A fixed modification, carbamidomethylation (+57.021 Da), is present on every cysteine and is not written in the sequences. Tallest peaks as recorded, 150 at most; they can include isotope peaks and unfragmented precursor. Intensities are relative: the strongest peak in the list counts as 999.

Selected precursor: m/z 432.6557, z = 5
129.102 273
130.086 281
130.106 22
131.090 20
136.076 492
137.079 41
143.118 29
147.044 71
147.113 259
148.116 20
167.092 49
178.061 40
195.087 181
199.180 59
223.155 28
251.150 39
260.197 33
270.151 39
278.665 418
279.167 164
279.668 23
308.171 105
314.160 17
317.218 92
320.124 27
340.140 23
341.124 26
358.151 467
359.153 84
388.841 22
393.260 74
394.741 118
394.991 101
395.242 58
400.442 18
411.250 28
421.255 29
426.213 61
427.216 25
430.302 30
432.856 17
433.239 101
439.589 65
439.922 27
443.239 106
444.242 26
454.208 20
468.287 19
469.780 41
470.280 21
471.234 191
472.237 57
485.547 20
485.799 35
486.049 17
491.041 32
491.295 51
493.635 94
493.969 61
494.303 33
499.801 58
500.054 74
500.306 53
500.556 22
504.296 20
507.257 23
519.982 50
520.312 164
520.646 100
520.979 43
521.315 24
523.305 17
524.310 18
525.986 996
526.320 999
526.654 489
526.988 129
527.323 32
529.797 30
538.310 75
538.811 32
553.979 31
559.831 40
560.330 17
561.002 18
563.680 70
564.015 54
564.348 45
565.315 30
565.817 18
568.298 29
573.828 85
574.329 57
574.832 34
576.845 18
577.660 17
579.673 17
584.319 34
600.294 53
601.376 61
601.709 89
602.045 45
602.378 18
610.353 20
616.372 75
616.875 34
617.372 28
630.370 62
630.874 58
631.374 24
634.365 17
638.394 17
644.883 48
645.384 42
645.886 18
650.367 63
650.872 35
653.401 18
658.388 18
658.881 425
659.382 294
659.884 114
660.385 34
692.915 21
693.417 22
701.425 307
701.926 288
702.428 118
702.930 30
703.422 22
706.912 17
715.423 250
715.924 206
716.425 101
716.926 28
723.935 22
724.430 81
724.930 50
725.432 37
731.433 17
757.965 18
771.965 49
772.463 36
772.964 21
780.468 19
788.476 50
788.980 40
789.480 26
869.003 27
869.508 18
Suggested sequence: YGHLIPGRISGTLRHALGLK
Probability correct: 0.99
Elemental formula: C98H163N31O24
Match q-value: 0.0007
Species: Trichoplusia ni
Precursor neutral mass: 2158.242 Da
Order not shown by the fragments: Y1-H3, G7-I9, S10-R14, H15-A16
Assignments:
y15^3+i 526.32
y15^3 525.99
Imm-Y 136.08
y15^3+2i 526.65
b3 358.15
y1-NH3 130.09
y1-H2O 129.10
y1 147.11
b4 471.23
int GH 195.09
y15^3+3i 526.99
a4 443.24
int GHL 308.17
y14^3 493.64
y3 317.22
y17^3+i 601.71
b3+i 359.15
y16^3 563.68
y14^3+i 493.97
y17^3 601.38
b4+i 472.24
y16^3+i 564.02
y15^2 788.48
int GH-CO 167.09
y17^3+2i 602.05
y16^3+2i 564.35
Imm-Y+i 137.08
y15^2+i 788.98
int HL 251.15
b5 584.32
y2 260.20
y14^3+2i 494.30
y4 430.30
int GHLI 421.26
int HL-CO 223.16
y15^2+2i 789.48
a4+i 444.24
b3-H2O 340.14
y1-H2O+i 130.11
y1+i 148.12
b9^2 504.30
y1-NH3+i 131.09
y11^2 576.85
y17^3+3i 602.38
y6 638.39
y14-NH3^2 731.43

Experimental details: Sample from Trichoplusia ni. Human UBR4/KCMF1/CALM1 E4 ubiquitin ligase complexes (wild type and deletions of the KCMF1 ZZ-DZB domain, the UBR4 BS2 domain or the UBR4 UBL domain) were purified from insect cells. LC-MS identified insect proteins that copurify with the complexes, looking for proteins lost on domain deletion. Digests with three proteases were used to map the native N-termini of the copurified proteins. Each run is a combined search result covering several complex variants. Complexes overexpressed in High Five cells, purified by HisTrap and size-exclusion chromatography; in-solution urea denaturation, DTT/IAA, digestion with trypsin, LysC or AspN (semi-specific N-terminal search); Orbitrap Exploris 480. Experimental condition: strain: High Five cells; material: purified recombinant human UBR4/KCMF1/CALM1 complex with copurified insect proteins; extract: HisTrap affinity and size-exclusion purification. The sample was digested using trypsin. Tandem mass spectra were obtained on Orbitrap Exploris 480 by means of HCD fragmentation.